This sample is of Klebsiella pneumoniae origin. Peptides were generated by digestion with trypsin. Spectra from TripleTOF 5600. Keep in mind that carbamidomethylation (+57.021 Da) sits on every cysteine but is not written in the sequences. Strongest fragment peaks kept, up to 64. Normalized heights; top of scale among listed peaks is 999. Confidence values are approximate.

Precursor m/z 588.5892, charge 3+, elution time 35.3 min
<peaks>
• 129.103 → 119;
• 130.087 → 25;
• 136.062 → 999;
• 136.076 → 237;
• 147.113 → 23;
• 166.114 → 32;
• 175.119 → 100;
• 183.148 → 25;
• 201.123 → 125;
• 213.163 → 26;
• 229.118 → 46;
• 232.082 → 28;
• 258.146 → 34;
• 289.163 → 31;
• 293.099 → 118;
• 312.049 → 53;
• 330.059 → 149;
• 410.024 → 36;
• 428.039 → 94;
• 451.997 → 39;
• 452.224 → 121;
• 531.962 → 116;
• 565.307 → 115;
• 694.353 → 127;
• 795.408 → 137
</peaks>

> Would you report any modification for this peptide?
Yes, it carries oxidation on M6.

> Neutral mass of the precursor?
In daltons, 1762.746, from (m/z − 1.00728) × 3.

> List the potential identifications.
#1 VEYNDM[Oxidation]NSTELYNR 0.99

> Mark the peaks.
136.076 (immonium Y) | 175.119 (y1) | 201.123 (a2) | 229.118 (b2) | 289.163 (y2) | 452.224 (y3) | 565.307 (y4) | 694.353 (y5) | 795.408 (y6)

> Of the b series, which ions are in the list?
b2.

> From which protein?
ABC transporter, periplasmmic iron binding protein (SAMEA3538828_02921, A0A8B4VJL6), residues 72 to 85; the same sequence is also encoded elsewhere (other genes: 22).